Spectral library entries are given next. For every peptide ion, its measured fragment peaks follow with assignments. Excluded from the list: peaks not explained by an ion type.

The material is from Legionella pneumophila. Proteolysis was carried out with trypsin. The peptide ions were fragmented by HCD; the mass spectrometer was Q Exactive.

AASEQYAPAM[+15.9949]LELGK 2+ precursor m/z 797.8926
101.071	9	immonium Q
115.087	7	a2
129.102	6	y1-H2O
136.076	8	immonium Y
143.081	14	b2
147.113	8	y1
189.087	6	internal-SE-CO
199.071	12	internal-SE-H2O
204.134	15	y2
212.103	10	b3-H2O
217.082	22	internal-SE
230.113	14	b3
240.098	7	internal-EQ-H2O
258.108	9	internal-EQ
292.129	6	internal-QY
316.132	8	internal-PAM[+15.9949]
317.218	12	y3
327.130	9	internal-SEQ-H2O
341.145	17	b4-H2O
345.140	22	internal-SEQ
359.155	9	b4
363.166	7	internal-QYA
416.177	6	internal-ASEQ
429.217	5	internal-PAM[+15.9949]L
437.739	10	y8^2+
446.261	9	y4
469.204	7	b5-H2O
487.214	9	b5
508.203	5	internal-SEQY
558.259	16	internal-PAM[+15.9949]LE
559.345	9	y5
609.813	8	y11-H2O^2+
632.267	9	b6-H2O
650.278	9	b6
671.343	11	internal-PAM[+15.9949]LEL
703.305	5	b7-H2O
706.381	5	y6
721.316	6	b7
810.472	46	y8-CH4SO
874.470	100	y8
881.509	24	y9-CH4SO
945.507	55	y9
1044.573	18	y10-CH4SO
1108.571	37	y10
1219.603	8	y11-NH3
1236.629	6	y11
Probability: 99%

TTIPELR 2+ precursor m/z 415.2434
158.093	1	y1-NH3
175.108	18	a2
175.119	7	y1
185.093	21	b2-H2O
187.145	3	internal-TI-CO
197.129	1	internal-TI-H2O
199.108	1	internal-PE-CO
203.103	21	b2
215.140	1	internal-TI
227.103	3	internal-PE
257.653	11	y4^2+
271.177	2	y2-NH3
288.203	27	y2
298.177	9	b3-H2O
314.195	1	y5^2+
340.187	2	internal-IPE
417.246	4	y3
496.289	1	y4-H2O
497.272	4	y4-NH3
514.300	100	y4
610.357	1	y5-NH3
627.384	26	y5
728.432	4	y6
Probability: 99%

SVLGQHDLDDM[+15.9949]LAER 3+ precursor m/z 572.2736
101.071	4	immonium Q
110.072	13	immonium H
159.113	100	a2
175.119	12	y1
186.087	2	internal-GQ
187.108	29	b2
253.093	4	internal-HD
299.171	2	internal-LGQ
304.161	5	y2
375.198	13	y3
436.229	4	internal-LGQH
438.173	3	internal-GQHD
488.282	8	y4
583.775	8	y10-CH4SO^2+
606.769	2	y10-H2O^2+
615.774	12	y10^2+
635.318	4	y5
671.295	2	y11-NH3^2+
676.315	4	y12-CH4SO^2+
686.346	4	y6-CH4SO
708.315	8	y12^2+
732.857	14	y13-CH4SO^2+
750.344	4	y6
755.851	3	y13-H2O^2+
764.857	15	y13^2+
801.373	5	y7-CH4SO
865.372	5	y7
914.457	4	y8-CH4SO
978.457	5	y8
1029.485	8	y9-CH4SO
1080.493	2	b10
1093.483	8	y9
1166.545	3	y10-CH4SO
1230.539	3	y10
Probability: 99%

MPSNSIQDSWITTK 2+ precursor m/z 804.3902
104.053	61	immonium M
129.102	38	y1-H2O
130.086	20	y1-NH3
147.113	47	y1
157.097	14	internal-PS-CO
159.092	23	immonium W
185.092	24	internal-PS
201.106	34	a2
229.100	28	b2
248.160	49	y2
281.124	19	internal-PSN-H2O
299.135	20	internal-PSN
316.133	30	b3
349.208	100	y3
386.167	24	internal-PSNS
430.175	15	b4
462.292	30	y4
517.207	21	b5
612.281	16	b6-H2O
630.290	17	b6
648.372	16	y5
730.358	20	y13-NH3^2+
735.404	39	y6
738.870	78	y13^2+
795.879	26	precursor-NH3^2+
850.431	45	y7
961.462	26	y8-NH3
978.489	78	y8
1091.573	47	y9
1178.604	37	y10
1292.651	30	y11
1379.681	54	y12
Probability: 99%

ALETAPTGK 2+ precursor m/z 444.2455
102.055	3	immonium E
129.102	3	y1-H2O
147.113	2	y1
157.134	100	a2
171.113	2	internal-PT-CO
185.128	37	b2
186.124	1	y2-H2O
199.108	2	internal-PT
201.621	2	y4^2+
204.134	8	y2
215.139	4	internal-LE-CO
237.139	1	y5^2+
238.118	4	internal-PTG-H2O
243.134	5	internal-LE
256.129	2	internal-PTG
287.171	2	y3-H2O
305.182	4	y3
314.170	2	b3
384.224	9	y4-H2O
397.208	1	b4-H2O
399.721	2	y8-H2O^2+
402.234	57	y4
455.261	2	y5-H2O
473.272	12	y5
556.309	1	y6-H2O
574.319	29	y6
685.351	19	y7-H2O
703.362	52	y7
816.446	2	y8
Probability: 99%

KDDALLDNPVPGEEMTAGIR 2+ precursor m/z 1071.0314
175.119	7	y1
226.119	3	b2-H2O
244.129	8	b2
300.155	4	internal-DAL
302.098	5	internal-DDA
341.145	3	b3-H2O
345.224	4	y3
359.154	8	b3
412.182	3	b4-H2O
415.182	5	internal-DDAL
416.261	3	y4
430.193	5	b4
515.282	7	a5
517.309	3	y5
525.267	5	b5-H2O
543.277	17	b5
628.366	7	a6
638.351	3	b6-H2O
648.349	6	y6
656.361	21	b6
753.378	5	b7-H2O
771.388	32	b7
777.392	7	y7
868.404	9	b8-NH3
885.431	17	b8
963.456	4	y9
982.484	3	b9
1053.560	4	a10
1060.509	100	y10
1064.525	5	b10-NH3
1081.552	25	b10
1159.577	6	y11
1256.630	62	y12
1370.673	31	y13
1485.700	19	y14
1598.784	13	y15
Probability: 99%